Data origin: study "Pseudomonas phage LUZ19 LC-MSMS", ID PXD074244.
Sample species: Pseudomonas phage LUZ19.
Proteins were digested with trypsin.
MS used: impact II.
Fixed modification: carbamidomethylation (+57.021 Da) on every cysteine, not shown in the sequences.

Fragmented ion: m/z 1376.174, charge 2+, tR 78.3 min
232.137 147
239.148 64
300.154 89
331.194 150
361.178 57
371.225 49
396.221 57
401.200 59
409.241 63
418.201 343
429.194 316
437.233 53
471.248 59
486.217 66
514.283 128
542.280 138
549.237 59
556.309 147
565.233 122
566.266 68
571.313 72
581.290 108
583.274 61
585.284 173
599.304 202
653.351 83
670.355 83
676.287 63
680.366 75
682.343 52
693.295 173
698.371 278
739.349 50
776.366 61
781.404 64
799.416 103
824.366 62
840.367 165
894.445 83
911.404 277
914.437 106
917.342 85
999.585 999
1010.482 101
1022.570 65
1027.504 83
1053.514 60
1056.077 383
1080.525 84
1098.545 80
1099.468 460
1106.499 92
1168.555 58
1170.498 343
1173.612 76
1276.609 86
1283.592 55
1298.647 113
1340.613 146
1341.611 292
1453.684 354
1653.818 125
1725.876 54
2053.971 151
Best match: LADELGVTNNASILGLAGMAFQM(ox)GEGR (confidence 0.99)
Mods: oxidation on M23
Cleavages seen: 20 of 26
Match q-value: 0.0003
From protein: Internal virion protein (gp36, A9J7C3)
Stretches of unproven order: L1-D3, S12-I13, G18-M19, G26-R27
Fragment annotation:
- y2, 232.137
- b3, 300.154
- y3, 361.178
- internal LGVT, 371.225
- a4, 401.200
- y4, 418.201
- b4, 429.194
- a5, 514.283
- b5, 542.280
- y5, 565.233
- b6-H2O, 581.290
- b6, 599.304
- b7-H2O, 680.366
- y6, 693.295
- b7, 698.371
- y7-CH4SO, 776.366
- b8-H2O, 781.404
- b8, 799.416
- y7, 840.367
- y8, 911.404
- b10-NH3, 1010.482
- b10, 1027.504
- b11-H2O, 1080.525
- b11, 1098.545
- y10, 1099.468
- y11-CH4SO, 1106.499
- b12-NH3, 1168.555
- y11, 1170.498
- y13-CH4SO, 1276.609
- y12, 1283.592
- b13, 1298.647
- y13, 1340.613
- y14, 1453.684
- y16, 1653.818
- y20, 2053.971